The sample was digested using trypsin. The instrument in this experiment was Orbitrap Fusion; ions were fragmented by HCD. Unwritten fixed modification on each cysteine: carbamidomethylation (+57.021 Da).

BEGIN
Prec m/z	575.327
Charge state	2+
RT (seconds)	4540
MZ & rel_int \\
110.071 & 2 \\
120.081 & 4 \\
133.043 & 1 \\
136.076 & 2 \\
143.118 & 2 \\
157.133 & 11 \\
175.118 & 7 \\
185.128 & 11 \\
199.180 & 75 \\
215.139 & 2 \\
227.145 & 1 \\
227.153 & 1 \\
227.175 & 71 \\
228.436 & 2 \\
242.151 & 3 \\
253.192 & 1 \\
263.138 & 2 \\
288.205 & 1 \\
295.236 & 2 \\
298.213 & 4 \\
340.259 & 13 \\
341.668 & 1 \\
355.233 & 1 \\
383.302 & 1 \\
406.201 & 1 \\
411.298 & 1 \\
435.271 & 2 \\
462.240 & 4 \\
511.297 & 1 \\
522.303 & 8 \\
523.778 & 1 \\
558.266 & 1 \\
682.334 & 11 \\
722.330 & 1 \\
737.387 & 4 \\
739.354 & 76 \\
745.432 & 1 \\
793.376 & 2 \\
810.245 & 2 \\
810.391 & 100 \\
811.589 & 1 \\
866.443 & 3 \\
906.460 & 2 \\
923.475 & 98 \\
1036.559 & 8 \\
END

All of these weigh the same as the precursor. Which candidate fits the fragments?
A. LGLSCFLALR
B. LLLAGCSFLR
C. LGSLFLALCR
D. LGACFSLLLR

Option: B; peptide: LLLAGCSFLR. In terms of matched b and y ions, the counts are 4 for A, 14 for B, 2 for C and 4 for D.

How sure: 99%
Peak annotations: 175.12 y1, 288.21 y2, 435.27 y3, 522.30 y4, 682.33 y5, 341.67 y5++, 739.35 y6, 810.39 y7, 923.48 y8, 462.24 y8++, 1036.56 y9, 227.18 b2, 340.26 b3, 411.30 b4, 722.33 y6-NH3, 199.18 a2, 383.30 a4, 157.13 internal LA-CO, 185.13 internal LA, 242.15 internal LAG, 298.21 internal LLA, 355.23 internal LLAG, 120.08 imm F, 133.04 imm C(cam)